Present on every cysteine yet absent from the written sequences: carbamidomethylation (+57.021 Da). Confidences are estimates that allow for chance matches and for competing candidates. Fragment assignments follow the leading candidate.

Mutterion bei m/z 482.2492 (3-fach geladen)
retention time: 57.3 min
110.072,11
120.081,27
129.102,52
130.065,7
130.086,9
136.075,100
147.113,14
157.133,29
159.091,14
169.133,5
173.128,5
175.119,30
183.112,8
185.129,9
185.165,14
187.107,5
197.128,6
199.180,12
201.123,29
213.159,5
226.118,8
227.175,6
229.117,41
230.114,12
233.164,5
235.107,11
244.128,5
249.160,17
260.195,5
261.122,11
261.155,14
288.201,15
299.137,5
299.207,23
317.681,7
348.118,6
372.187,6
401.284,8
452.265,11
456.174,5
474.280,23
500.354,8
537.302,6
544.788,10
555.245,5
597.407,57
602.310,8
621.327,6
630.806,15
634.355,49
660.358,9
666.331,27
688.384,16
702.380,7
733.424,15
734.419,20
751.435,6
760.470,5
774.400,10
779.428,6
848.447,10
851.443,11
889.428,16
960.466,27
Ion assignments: y1 175.119 | y2 288.201 | y3 474.280 | y4 660.358 | y5 774.400 | y6 889.428 | y7 960.466 | y8²⁺ 544.788 | y10²⁺ 630.806 | y11²⁺ 666.331 | b2 185.129 | a2 157.133 | internal AGDK 372.187 | imm(W) 159.091
Possible identities: {"LAGDKADNWWLR": "99%"}
Precursor mass error: -0.1 ppm
Intensity explained: 24%
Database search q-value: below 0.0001
Likely co-fragmented peptide: DSYPVLIR [z=2] - y3 401.284 | y4 500.354 | y5 597.407 | y6 760.470

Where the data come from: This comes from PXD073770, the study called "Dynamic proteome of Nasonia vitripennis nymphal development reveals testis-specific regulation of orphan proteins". Sample species: Nasonia vitripennis. Digested with trypsin. What were the spectra measured on? Q Exactive HF.